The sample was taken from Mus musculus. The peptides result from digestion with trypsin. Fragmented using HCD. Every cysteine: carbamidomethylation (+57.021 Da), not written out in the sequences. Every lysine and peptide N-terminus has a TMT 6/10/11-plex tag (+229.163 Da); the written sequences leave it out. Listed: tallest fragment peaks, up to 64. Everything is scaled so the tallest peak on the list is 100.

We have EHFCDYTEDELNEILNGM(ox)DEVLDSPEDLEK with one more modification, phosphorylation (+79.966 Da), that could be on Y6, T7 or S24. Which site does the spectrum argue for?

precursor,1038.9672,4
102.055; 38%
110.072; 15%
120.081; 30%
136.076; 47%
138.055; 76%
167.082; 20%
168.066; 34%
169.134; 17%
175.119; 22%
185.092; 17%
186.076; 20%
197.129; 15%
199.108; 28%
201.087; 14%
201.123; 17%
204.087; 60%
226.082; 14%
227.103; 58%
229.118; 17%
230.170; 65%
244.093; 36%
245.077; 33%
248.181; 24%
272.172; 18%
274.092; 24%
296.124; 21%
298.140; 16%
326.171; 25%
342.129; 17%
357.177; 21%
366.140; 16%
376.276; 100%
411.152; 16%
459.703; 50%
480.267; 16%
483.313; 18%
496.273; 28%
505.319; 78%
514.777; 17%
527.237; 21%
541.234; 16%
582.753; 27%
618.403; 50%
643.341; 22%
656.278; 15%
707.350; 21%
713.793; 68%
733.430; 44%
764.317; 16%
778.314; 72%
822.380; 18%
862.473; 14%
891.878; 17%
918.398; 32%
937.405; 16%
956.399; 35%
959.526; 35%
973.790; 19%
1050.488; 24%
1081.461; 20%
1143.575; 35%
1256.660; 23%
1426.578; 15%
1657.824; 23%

Placement on S24 fits b9²⁺ at 713.793, b10²⁺ at 778.314 and b13²⁺ at 956.399; placement on T7 does not. The observation of b9²⁺ at 713.793, b10²⁺ at 778.314 and b13²⁺ at 956.399 is consistent with S24 and inconsistent with Y6. It is on S24, making the peptide EHFCDYTEDELNEILNGM(ox)DEVLDS(ph)PEDLEK.

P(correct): 99%
Marked peaks:
immonium E	102.055
immonium H	110.072
immonium F	120.081
immonium Y	136.076
int PE-CO	199.108
int EV-CO	201.123
int NE-H2O	226.082
int PE	227.103
int EV	229.118
cleaved tag	230.170
int NE	244.093
int ED	245.077
int PED	342.129
int ELN	357.177
y1	376.276
b5²⁺	459.703
y6²⁺	480.267
b2	496.273
y2	505.319
y7-H3PO4²⁺	514.777
b6²⁺	541.234
b7-H2O²⁺	582.753
y3	618.403
b3	643.341
b8²⁺	656.278
b9²⁺	713.793
y4	733.430
b10²⁺	778.314
y5	862.473
b12²⁺	891.878
b5	918.398
b13²⁺	956.399
y6	959.526
b6	1081.461
y8-H3PO4	1143.575
y9-H3PO4	1256.660
b9	1426.578